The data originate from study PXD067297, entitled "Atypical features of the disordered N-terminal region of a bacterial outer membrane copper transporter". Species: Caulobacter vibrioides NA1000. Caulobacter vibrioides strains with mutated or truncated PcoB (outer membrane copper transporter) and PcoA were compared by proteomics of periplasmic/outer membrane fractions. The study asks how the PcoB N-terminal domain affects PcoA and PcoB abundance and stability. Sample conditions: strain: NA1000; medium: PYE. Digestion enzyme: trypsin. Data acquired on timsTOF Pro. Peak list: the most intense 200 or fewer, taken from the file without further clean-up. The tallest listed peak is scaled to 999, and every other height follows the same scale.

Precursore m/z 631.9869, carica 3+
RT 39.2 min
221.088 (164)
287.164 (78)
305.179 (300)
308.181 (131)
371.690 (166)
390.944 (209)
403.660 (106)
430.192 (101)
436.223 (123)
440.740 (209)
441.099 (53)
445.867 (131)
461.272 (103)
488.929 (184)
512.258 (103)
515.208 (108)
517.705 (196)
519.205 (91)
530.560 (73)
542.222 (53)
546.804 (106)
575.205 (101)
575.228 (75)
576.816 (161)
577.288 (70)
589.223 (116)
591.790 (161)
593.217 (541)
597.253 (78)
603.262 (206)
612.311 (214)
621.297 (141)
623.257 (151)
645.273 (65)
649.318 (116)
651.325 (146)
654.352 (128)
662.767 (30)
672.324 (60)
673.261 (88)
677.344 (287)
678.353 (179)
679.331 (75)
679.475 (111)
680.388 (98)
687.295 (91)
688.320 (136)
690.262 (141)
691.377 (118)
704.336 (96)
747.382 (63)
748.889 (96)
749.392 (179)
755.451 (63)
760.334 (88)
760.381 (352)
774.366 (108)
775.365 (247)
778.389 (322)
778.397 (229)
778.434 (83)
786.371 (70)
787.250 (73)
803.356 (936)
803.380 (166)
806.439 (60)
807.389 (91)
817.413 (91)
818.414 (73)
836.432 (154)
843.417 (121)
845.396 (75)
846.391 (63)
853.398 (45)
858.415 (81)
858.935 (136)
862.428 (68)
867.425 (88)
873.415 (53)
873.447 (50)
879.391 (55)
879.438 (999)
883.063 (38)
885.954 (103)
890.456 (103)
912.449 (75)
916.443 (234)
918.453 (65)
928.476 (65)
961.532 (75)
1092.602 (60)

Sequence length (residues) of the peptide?
Its length is 19 residues.

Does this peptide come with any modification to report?
No, none to report.

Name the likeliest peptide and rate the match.
AAGYDDPLLVTTTDGVGTK 99%

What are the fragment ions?
305.179	y3
461.272	y5
575.205	b6-H2O
593.217	b6
677.344	y7
678.353	y7 13C
690.262	b7
760.381	y8-H2O
778.397	y8
803.356	b8
862.428	y9-NH3
867.425	y17-H2O++
879.438	y9
916.443	b9

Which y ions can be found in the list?
y3, y5, y7, y8 and y9.

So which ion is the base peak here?
m/z 879.438 is labelled y9, which refers to the last 9 residues (TTTDGVGTK), charge 1+.

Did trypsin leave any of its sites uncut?
None were missed.

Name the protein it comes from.
Phosphoribosylformylglycinamidine cyclo-ligase (purM, A0A0H3C924), residues 54 to 72.